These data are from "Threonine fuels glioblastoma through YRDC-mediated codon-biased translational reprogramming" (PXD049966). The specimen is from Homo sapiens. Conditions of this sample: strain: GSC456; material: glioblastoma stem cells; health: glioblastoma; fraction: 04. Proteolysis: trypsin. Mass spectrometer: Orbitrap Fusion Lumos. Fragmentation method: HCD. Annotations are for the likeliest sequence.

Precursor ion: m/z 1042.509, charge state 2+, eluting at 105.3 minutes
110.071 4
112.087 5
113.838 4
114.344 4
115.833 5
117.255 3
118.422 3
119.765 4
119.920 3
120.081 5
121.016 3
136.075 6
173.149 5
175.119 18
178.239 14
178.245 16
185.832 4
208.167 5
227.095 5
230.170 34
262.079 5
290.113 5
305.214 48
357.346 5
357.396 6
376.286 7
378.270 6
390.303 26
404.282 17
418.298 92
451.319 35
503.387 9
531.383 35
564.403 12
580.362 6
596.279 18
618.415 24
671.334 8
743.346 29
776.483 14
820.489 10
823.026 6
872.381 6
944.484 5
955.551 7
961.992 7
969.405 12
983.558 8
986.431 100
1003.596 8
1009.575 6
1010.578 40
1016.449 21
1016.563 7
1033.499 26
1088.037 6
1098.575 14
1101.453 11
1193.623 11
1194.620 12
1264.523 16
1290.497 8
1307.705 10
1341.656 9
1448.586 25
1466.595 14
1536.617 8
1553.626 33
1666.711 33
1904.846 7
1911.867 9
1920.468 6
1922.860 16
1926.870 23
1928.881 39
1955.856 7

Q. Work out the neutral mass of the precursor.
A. Evaluating 2 × (m/z − 1.00728) gives 2083.003 Da.

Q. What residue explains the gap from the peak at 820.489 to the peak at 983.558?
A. Gap: 163.069 | Match: tyrosine (Y) | Residue mass: 163.063

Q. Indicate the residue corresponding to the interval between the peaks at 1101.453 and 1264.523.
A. Gap: 163.070 | Match: tyrosine (Y) | Residue mass: 163.063

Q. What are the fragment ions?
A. y1 +R (175.119), y5 (596.279), y6 +F (743.346), y7 +E (872.381), y8 +N (986.431), y9 +D (1101.453), y10 +Y (1264.523), y11 +W[Oxidation] (1466.595), y12 +S (1553.626), y13 +I (1666.711), b1 +[TMTpro]-L (418.298), b2 +I (531.383), b3 +S (618.415), b4 +W[Oxidation] (820.489), b5 +Y (983.558), b6 +D (1098.575), b8 +NE (1341.656), y8-NH3 (969.405), y11-H2O (1448.586), b7-H2O (1194.620), a1 (390.303), a2 (503.387), a5 (955.551), p-H2O^2+ (1033.499), int. SW[Oxidation] (290.113), Imm-R-NH3 (112.087), Imm-F (120.081), Imm-Y (136.075), whole tag (305.214)

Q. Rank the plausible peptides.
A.
1. [TMTpro]-LISW[Oxidation]YDNEFGYSNR, probability 90%

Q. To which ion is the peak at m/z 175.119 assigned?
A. At m/z 175.119: y1, corresponding to the last residue (R), charge 1+.

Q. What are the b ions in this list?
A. b1, b2, b3, b4, b5, b6 and b8.

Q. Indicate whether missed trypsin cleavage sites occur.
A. No, none.